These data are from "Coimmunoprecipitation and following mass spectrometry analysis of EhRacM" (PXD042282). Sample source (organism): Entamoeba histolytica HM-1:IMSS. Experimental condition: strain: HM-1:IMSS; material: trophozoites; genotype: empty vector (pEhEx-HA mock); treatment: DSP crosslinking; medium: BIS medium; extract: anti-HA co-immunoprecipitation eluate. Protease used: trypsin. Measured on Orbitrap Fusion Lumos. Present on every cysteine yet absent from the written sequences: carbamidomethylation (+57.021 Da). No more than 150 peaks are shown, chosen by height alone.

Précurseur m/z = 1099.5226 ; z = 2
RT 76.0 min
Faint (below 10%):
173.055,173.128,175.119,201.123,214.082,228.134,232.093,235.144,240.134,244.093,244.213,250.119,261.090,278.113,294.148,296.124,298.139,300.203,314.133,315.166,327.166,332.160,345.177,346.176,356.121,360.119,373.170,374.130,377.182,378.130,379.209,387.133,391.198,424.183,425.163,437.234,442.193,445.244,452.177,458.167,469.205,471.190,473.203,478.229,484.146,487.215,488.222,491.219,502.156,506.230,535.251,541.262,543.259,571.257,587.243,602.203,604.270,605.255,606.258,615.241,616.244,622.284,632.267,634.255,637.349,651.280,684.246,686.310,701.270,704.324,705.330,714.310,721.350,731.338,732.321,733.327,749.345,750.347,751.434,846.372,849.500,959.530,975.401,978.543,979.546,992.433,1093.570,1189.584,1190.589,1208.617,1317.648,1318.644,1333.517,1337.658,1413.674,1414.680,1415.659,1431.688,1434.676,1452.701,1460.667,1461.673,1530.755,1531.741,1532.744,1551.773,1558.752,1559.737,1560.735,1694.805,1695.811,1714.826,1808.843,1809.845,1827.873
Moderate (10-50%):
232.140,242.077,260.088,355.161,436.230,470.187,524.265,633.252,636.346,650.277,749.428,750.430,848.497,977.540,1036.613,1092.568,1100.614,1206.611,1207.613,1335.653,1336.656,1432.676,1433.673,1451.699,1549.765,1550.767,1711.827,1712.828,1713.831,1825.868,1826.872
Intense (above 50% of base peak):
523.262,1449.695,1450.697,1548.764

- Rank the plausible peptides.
  DGSLNYVNENDEVLISGFGR
Probability correct: 0.99

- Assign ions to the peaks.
  173.06 (b2); 173.13 (internal SL-CO); 175.12 (y1); 201.12 (internal SL); 228.13 (internal LN); 232.09 (a3); 232.14 (y2); 242.08 (b3-H2O); 244.09 (internal NE); 250.12 (internal NY-CO); 260.09 (b3); 261.09 (b3 isotope); 278.11 (internal NY); 315.17 (internal SLN); 345.18 (a4); 355.16 (b4-H2O); 373.17 (b4); 377.18 (internal NYV); 379.21 (y3); 391.20 (internal LNY); 436.23 (y4); 437.23 (y4 isotope); 469.21 (b5-H2O); 470.19 (b5-NH3); 471.19 (b5-NH3 isotope); 478.23 (internal SLNY); 487.22 (b5); 488.22 (b5 isotope); 506.23 (y5-NH3); 523.26 (y5); 524.27 (y5 isotope); 622.28 (a6); 632.27 (b6-H2O); 633.25 (b6-NH3); 634.26 (b6-NH3 isotope); 636.35 (y6); 637.35 (y6 isotope); 650.28 (b6); 651.28 (b6 isotope); 721.35 (a7); 731.34 (b7-H2O); 732.32 (b7-NH3); 733.33 (b7-NH3 isotope); 749.35 (b7); 749.43 (y7); 750.35 (b7 isotope); 750.43 (y7 isotope); 751.43 (y7 2nd isotope); 848.50 (y8); 849.50 (y8 isotope); 959.53 (y9-H2O); 975.40 (b9-NH3); 977.54 (y9); 978.54 (y9 isotope); 979.55 (y9 2nd isotope); 992.43 (b9); 1092.57 (y10); 1093.57 (y10 isotope); 1189.58 (y11-NH3); 1190.59 (y11-NH3 isotope); 1206.61 (y11); 1207.61 (y11 isotope); 1208.62 (y11 2nd isotope); 1317.65 (y12-H2O); 1318.64 (y12-H2O isotope); 1333.52 (b12-NH3); 1335.65 (y12); 1336.66 (y12 isotope); 1337.66 (y12 2nd isotope); 1431.69 (y13-H2O); 1432.68 (y13-NH3); 1433.67 (y13-NH3 isotope); 1434.68 (y13-NH3 2nd isotope); 1449.70 (y13); 1450.70 (y13 isotope); 1451.70 (y13 2nd isotope); 1452.70 (y13 3rd isotope); 1530.76 (y14-H2O); 1531.74 (y14-NH3); 1532.74 (y14-NH3 isotope); 1548.76 (y14); 1549.77 (y14 isotope); 1550.77 (y14 2nd isotope); 1551.77 (y14 3rd isotope); 1694.81 (y15-NH3); 1695.81 (y15-NH3 isotope); 1711.83 (y15); 1712.83 (y15 isotope); 1713.83 (y15 2nd isotope); 1714.83 (y15 3rd isotope); 1808.84 (y16-NH3); 1809.85 (y16-NH3 isotope); 1825.87 (y16); 1826.87 (y16 isotope); 1827.87 (y16 2nd isotope)

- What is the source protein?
  40S ribosomal protein S23, putative (EHI_020310, C4M5B7), residues 86 to 105.

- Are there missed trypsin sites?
  No.

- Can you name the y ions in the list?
  y1, y2, y3, y4, y5, y6, y7, y8, y9, y10, y11, y12, y13, y14, y15 and y16.

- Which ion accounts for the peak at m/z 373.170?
  The identity of the m/z 373.170 peak is b4: the first 4 residues (DGSL), charge 1+.